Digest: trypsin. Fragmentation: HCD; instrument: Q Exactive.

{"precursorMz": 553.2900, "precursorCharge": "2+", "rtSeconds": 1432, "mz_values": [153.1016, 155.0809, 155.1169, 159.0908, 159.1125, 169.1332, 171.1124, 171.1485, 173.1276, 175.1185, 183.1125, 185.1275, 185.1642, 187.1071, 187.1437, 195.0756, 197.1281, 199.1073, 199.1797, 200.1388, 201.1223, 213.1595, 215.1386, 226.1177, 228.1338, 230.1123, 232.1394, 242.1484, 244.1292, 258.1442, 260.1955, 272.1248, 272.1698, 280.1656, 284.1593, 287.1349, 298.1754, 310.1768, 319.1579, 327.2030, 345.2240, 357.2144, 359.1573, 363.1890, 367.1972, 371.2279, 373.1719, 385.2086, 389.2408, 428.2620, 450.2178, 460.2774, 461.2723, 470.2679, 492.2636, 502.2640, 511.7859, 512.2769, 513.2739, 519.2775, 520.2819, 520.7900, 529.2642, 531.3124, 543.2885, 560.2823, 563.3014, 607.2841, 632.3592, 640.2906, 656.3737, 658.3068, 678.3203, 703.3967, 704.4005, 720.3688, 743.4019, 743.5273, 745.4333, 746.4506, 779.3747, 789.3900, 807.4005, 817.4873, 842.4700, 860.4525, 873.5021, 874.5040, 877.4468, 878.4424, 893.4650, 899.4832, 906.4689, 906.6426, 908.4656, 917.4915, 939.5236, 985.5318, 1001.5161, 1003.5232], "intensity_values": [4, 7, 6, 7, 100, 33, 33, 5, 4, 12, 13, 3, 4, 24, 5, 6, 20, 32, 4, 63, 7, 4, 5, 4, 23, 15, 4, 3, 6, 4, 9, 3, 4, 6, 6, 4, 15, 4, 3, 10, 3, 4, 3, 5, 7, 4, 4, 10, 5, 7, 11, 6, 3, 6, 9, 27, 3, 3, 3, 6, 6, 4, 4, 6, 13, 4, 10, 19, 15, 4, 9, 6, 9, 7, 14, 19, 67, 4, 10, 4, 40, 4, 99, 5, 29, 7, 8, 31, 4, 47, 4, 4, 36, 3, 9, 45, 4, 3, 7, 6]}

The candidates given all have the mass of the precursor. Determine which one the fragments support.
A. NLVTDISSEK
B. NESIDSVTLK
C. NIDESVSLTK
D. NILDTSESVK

Answer: A, NLVTDISSEK. How many b and y ions match? 9 for A, 1 for B, 3 for C and 2 for D.

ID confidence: high, 90%
Peak assignments: b7 at 743.40, a2 at 200.14, y8 at 878.44, y7 at 779.37, b2 at 228.13, y4 at 450.22, y5 at 563.30, b3 at 327.20, y6 at 678.32, y3 at 363.19, y2-H2O at 258.14, b3-NH3 at 310.18
Likely co-fragmented peptide: TPVSLDM[+15.9949]LGR (2+, m/z 552.79): y1 at 175.12, b2 at 199.11, y2 at 232.14, b3 at 298.18, y3 at 345.22, b4 at 385.21, y5 at 607.28, y6 at 720.37, y7 at 807.40, y8 at 906.47, y9 at 1003.52